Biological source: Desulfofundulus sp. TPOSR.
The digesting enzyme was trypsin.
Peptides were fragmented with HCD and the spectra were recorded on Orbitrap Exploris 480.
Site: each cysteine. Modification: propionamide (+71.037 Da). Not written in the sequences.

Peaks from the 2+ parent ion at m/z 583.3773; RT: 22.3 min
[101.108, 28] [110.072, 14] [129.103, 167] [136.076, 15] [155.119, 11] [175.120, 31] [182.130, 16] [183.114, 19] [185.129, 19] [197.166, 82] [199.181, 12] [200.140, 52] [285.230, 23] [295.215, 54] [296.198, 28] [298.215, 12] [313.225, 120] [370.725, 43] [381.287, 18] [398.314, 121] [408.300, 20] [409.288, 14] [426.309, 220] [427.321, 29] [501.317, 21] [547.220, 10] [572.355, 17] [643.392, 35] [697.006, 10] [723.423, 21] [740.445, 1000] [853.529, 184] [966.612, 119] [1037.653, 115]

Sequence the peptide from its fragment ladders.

Precursor m/z = 583.3773, charge = 2+, neutral mass = 1164.740 Da.

y ions: C-terminus first, starting mass water plus a proton (19.018):
y1 175.120: +156.102 = R
y? 501.317: +326.197 = a stretch that the mass alone does not identify
y? 572.355: +71.038 = A
y? 643.392: +71.037 = A
y? 740.445: +97.053 = P
y? 853.529: +113.084 = L/I
y? 966.612: +113.083 = L/I
y? 1037.653: +71.041 = A
Difference between MH+ and the last y ion: 128.09 = K

In the b series, reading runs from the N-terminus and begins at a proton (1.007):
b2 200.140: +199.133 = a gap that could be A + K
b3 313.225: +113.085 = L/I
b4 426.309: +113.084 = L/I

So far the sequence reads KALLPAA<326.197>R, with masses in place of the unread parts. Each L may be isoleucine.

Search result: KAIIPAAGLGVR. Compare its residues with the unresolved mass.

326.197: GLGV, 326.195 by calculation
Peptide mass: 1164.734 Da (calculated).

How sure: 99%
Identified fragments: 175.120 -> y1+; 501.317 -> y5+; 572.355 -> y6+; 643.392 -> y7+; 740.445 -> y8+; 370.725 -> y8++; 853.529 -> y9+; 966.612 -> y10+; 1037.653 -> y11+; 200.140 -> b2+; 313.225 -> b3+; 426.309 -> b4+; 723.423 -> y8-NH3+; 182.130 -> b2-H2O+; 183.114 -> b2-NH3+; 295.215 -> b3-H2O+; 296.198 -> b3-NH3+; 408.300 -> b4-H2O+; 101.108 -> a1+; 285.230 -> a3+; 398.314 -> a4+; 185.129 -> int(AI); 298.215 -> int(AII)